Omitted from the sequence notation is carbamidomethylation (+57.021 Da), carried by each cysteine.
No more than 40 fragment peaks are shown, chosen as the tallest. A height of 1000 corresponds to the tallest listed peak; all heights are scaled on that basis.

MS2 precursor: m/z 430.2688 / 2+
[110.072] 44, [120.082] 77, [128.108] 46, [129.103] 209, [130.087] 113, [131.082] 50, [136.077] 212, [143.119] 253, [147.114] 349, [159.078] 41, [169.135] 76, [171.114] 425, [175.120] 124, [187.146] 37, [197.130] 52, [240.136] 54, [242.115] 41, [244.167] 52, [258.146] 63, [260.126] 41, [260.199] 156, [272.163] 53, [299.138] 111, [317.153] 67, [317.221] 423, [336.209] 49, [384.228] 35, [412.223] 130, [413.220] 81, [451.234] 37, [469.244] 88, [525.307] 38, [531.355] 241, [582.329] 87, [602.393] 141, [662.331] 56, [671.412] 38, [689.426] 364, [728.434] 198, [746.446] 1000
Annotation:
y1-H2O 129.103
y1-NH3 130.087
internal-SA-CO 131.082
a2 143.119
y1 147.114
internal-SA 159.078
b2 171.114
b3-H2O 240.136
internal-SAT-H2O 242.115
b3 258.146
internal-SAT 260.126
y2 260.199
internal-TIG 272.163
y3 317.221
y7-H2O 2+ 336.209
b5-H2O 412.223
b6-H2O 525.307
y5 531.355
b7-H2O 582.329
y6 602.393
y7-H2O 671.412
y7 689.426
y8-H2O 728.434
y8 746.446
Possible peptides:
  LGSATIGLK, probability 0.99
Formula: C38H70N10O12 | Backbone bonds with an ion: 7 of 8 | Protein match: Proteasome subunit alpha type (A0A8R1WES0) | Stretches of unproven order: T5-I6

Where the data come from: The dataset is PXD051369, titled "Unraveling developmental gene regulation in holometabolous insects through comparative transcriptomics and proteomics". Species sampled: Bombyx mori. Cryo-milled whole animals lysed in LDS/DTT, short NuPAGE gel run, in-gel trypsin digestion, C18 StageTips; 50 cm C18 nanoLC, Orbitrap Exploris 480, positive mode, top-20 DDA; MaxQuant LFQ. Sample conditions: material: whole animal; time: egg, freshly laid (white); stage: egg. enzyme=trypsin. Acquisition details: instrument Orbitrap Exploris 480, fragmentation HCD.